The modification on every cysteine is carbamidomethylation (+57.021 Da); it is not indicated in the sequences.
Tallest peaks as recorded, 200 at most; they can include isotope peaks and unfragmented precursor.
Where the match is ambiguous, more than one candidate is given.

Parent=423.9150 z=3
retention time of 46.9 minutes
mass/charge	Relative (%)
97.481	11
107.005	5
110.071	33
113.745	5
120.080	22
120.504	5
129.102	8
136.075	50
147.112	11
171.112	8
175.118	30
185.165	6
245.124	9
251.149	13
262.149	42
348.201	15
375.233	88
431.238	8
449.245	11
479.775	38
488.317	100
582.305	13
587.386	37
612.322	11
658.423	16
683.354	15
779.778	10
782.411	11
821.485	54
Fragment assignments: 488.32 y4; 375.23 y3; 821.49 y7; 136.08 imm. Y; 262.15 y2; 479.78 y8++; 587.39 y5; 110.07 imm. H; 175.12 y1; 658.42 y6; 683.35 b6; 348.20 int(PLH); 251.15 int(LH); 582.31 int(PLHYA); 449.25 b4; 782.41 b7; 245.12 y2-NH3; 171.11 a2; 431.24 b4-H2O
Likeliest peptide: TPLHYAVLLSR [0.99]
Mods: none
Calculated mass: 1268.7241 Da
Precursor mass error: -0.7 ppm
Intensity explained: 86%
Backbone bonds with an ion: 8 of 10
Residues the ladder does not order: T1-L3

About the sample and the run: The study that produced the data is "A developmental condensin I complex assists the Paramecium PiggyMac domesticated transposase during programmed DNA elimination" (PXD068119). The sample analysed here came from Paramecium tetraurelia. enzyme=trypsin. The experiment used timsTOF Pro 2 as its mass spectrometer.